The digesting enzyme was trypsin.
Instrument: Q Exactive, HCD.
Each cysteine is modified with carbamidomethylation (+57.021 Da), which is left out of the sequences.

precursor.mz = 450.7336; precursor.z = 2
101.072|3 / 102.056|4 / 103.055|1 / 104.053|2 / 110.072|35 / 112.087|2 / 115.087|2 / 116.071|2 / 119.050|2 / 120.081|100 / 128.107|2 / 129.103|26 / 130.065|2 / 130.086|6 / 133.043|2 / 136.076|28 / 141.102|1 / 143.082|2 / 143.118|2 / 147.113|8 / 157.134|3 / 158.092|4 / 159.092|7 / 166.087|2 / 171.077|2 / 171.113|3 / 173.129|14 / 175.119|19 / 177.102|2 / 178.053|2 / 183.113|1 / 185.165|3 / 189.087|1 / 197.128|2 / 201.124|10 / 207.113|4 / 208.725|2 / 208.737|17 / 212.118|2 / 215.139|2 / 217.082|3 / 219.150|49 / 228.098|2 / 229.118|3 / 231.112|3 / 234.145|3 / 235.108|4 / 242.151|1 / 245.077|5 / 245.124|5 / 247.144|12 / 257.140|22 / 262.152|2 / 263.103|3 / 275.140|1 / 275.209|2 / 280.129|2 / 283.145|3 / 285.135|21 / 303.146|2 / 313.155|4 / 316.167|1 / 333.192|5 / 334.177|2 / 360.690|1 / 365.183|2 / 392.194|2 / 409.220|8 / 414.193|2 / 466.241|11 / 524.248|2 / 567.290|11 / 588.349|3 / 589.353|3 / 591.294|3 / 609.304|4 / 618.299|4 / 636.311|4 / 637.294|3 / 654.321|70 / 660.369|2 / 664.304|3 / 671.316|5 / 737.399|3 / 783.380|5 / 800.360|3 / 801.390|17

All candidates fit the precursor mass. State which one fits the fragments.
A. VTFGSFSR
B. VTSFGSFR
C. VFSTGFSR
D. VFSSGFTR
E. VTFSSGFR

Answer C: VFSTGFSR. A count of matched b and y ions gives 5 for A, 5 for B, 9 for C, 6 for D and 4 for E.

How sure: confident
Peak labels:
imm(F)	120.081
y6	654.321
a2	219.150
y1	175.119
y7	801.390
b2	247.144
y4	466.241
y5	567.290
y3	409.220
y7-H2O	783.380
y2-NH3	245.124
y1-NH3	158.092
internal-FS	235.108
internal-FS-CO	207.113
y6-H2O	636.311
y6-NH3	637.294
y3-NH3	392.194
internal-ST-H2O	171.077
imm(R-NH3)	112.087
b3	334.177
y2	262.152
internal-ST	189.087
b3-H2O	316.167
y5-H2O++	275.140